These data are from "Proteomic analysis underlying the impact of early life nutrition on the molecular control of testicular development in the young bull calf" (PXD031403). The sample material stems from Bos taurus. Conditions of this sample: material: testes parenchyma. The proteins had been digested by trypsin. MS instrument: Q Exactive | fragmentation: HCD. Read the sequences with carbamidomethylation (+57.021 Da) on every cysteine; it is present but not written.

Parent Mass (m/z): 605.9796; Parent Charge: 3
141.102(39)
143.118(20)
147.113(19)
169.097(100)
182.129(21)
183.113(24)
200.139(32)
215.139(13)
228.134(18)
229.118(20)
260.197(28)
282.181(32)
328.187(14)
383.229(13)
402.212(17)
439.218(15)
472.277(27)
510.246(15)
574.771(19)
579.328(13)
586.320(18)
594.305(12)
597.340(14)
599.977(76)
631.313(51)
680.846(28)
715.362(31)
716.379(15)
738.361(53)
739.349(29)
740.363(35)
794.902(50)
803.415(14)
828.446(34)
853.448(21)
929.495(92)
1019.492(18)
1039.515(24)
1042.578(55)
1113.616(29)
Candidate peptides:
#1 QVIDVLETDSHFREK (0.99)
Mods: none; Molecular formula: C79H126N22O27; Mass error: +0.4 ppm; Backbone bonds with an ion: 10 of 14; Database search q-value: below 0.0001; From protein: Nucleobindin 2 (NUCB2, F6Q8A8); Residues whose order the peaks leave open: Q1-V2, T8-D9, F12-E14
Fragment annotation: y_1 at 147.113 | a_2 at 200.139 | b_2 at 228.134 | VID internal at 328.187 | y_6++ at 402.212 | b_4-NH3 at 439.218 | y_8++ at 510.246 | y_9++ at 574.771 | y_4 at 579.328 | parent-H2O+++ at 599.977 | y_10++ at 631.313 | y_11++ at 680.846 | y_5 at 716.379 | y_12++ at 738.361 | y_13++ at 794.902 | y_6 at 803.415 | y_8 at 1019.492